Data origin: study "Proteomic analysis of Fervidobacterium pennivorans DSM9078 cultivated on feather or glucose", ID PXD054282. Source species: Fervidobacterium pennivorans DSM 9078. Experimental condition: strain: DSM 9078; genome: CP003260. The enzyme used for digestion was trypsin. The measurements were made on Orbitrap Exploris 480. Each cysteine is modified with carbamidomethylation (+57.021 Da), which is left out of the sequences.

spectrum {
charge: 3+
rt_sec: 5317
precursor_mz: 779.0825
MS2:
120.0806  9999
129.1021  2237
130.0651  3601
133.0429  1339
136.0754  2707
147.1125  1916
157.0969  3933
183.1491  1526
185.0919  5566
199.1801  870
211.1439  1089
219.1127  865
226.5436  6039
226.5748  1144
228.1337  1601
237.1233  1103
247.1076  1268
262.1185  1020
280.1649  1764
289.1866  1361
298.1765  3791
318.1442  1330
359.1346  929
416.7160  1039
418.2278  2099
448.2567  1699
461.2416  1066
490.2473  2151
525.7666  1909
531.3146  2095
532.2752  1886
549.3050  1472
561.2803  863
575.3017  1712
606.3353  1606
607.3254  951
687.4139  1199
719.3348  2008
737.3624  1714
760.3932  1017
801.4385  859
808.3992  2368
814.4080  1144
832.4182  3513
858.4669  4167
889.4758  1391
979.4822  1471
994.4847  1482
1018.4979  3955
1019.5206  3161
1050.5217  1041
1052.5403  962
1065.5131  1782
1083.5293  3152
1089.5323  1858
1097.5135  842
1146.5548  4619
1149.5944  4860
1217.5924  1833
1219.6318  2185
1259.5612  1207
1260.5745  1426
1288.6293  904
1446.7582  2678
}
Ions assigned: 129.1021 [y_1-H2O+], 136.0754 [Y immonium], 147.1125 [y_1+], 237.1233 [a_2+], 247.1076 [b_2-H2O+], 318.1442 [b_3-H2O+], 575.3017 [y_9++], 889.4758 [b_8+], 1052.5403 [y_8+], 1149.5944 [y_9+], 1446.7582 [b_13+]
Proposed peptide: YTALNINVPSIPYEEIKGWK (prob. 90%)
Modifications: none; Molecular formula: C110H167N25O31; Error: -0.1 ppm; Share of listed intensity explained: 16%; Bonds covered: 5 of 19; Protein's organism: Fervidobacterium pennivorans; Observed mass: 2334.226 Da